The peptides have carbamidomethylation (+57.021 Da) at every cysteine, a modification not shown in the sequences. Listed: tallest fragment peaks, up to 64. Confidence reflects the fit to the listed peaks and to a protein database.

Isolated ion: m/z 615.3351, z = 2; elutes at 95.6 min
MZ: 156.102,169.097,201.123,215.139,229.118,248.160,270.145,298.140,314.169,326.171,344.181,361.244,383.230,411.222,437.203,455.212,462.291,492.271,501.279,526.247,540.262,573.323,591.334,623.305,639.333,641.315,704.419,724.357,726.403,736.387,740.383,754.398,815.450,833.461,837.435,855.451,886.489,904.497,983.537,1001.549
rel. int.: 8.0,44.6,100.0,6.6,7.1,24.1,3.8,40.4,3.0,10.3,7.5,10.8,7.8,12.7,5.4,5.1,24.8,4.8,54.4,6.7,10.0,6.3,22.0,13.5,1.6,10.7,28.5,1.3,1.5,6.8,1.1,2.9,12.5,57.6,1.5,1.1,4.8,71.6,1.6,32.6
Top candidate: DIPAEIETLTK
Match confidence: 99%
Modified residues: none | Matched intensity: 91% | Bonds covered: 8 of 10 | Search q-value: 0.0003 | Protein: Type-4 ice-structuring protein LS-12 (AFP4, B5XDA4) | Organism: Salmo salar | Precursor neutral mass: 1228.656 Da | Order not fixed by the main ion series: D1-I2, T10-K11
Ions assigned: 248.160 is y2 +TK, 361.244 is y3 +L, 462.291 is y4 +T, 591.334 is y5 +E, 704.419 is y6 +I, 833.461 is y7 +E, 904.497 is y8 +A, 1001.549 is y9 +P, 501.279 is y9^2+, 229.118 is b2 +DI, 326.171 is b3 +P, 526.247 is b5 +AE, 639.333 is b6 +I, 573.323 is y5-H2O, 815.450 is y7-H2O, 886.489 is y8-H2O, 983.537 is y9-H2O, 492.271 is y9-H2O^2+, 201.123 is a2, 169.097 is internal-PA, 215.139 is internal-TL, 298.140 is internal-PAE, 314.169 is internal-AEI, 344.181 is internal-IET, 411.222 is internal-IPAE, 540.262 is internal-PAEIE, 641.315 is internal-PAEIET

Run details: The sample comes from Salmo salar. Conditions of this sample: material: blood plasma. Digestion of the proteins employed trypsin. Instrument used: Q Exactive.